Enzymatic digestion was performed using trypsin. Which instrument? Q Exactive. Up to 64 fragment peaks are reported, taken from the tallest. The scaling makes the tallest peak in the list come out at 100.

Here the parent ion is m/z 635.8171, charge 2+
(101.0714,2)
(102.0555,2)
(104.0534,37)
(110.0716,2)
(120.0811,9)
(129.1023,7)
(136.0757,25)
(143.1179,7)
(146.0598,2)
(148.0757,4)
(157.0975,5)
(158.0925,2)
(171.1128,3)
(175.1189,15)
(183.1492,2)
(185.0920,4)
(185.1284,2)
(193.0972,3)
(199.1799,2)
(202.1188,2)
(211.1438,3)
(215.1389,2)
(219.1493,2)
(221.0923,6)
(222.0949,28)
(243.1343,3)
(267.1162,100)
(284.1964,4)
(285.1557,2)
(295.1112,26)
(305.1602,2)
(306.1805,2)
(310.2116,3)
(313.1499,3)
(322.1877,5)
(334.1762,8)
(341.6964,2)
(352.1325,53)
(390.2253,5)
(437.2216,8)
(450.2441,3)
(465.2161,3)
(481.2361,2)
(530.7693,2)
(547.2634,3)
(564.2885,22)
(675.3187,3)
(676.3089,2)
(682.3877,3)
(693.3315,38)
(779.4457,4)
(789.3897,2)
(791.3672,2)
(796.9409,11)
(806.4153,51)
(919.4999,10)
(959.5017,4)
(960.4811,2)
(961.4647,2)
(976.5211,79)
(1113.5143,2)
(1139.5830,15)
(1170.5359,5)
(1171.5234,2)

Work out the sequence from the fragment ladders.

The 2+ precursor ion, m/z 635.8171, has neutral mass 1269.620 Da.

Stepping through the y ions from the C-terminus, beginning from water plus a proton (19.018):
y1 175.1189: +156.1011 = R
y2 322.1877: +147.0688 = F
y3 450.2441: +128.0564 = Q
y4 564.2885: +114.0444 = N
y5 693.3315: +129.0430 = E
y6 806.4153: +113.0838 = L/I
y7 919.4999: +113.0846 = L/I
y8 976.5211: +57.0212 = G
y9 1139.5830: +163.0619 = Y
MH+ exceeds the last y ion by 131.04, corresponding to M

b series, N-terminal residue first, counted from a proton (1.007):
b2 295.1112: +294.1039 = a gap that may be F + M(+15.99), or M + Y (this step gives no order)
b3 352.1325: +57.0213 = G
b4 465.2161: +113.0836 = L/I

MYGLLENQFR is the matched peptide, and its calculated mass is 1269.618 Da. The mass differences alone cannot distinguish L from I.

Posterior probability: 99%
Labelled peaks: 267.1162 = a(2), 976.5211 = y(8), 352.1325 = b(3), 806.4153 = y(6), 693.3315 = y(5), 104.0534 = imm. M, 295.1112 = b(2), 136.0757 = imm. Y, 564.2885 = y(4), 175.1189 = y(1), 1139.5830 = y(9), 919.4999 = y(7), 120.0811 = imm. F, 437.2216 = a(4), 334.1762 = int. YGL, 143.1179 = int. GL-CO, 221.0923 = int. YG, 322.1877 = y(2), 284.1964 = int. GLL, 959.5017 = y(8)-NH3, 450.2441 = y(3), 171.1128 = int. GL, 465.2161 = b(4), 193.0972 = int. YG-CO, 243.1343 = int. LE, 675.3187 = y(5)-H2O, 547.2634 = y(4)-NH3, 789.3897 = y(6)-NH3, 676.3089 = y(5)-NH3, 158.0925 = y(1)-NH3, 215.1389 = int. LE-CO, 305.1602 = y(2)-NH3, 101.0714 = imm. Q, 102.0555 = imm. E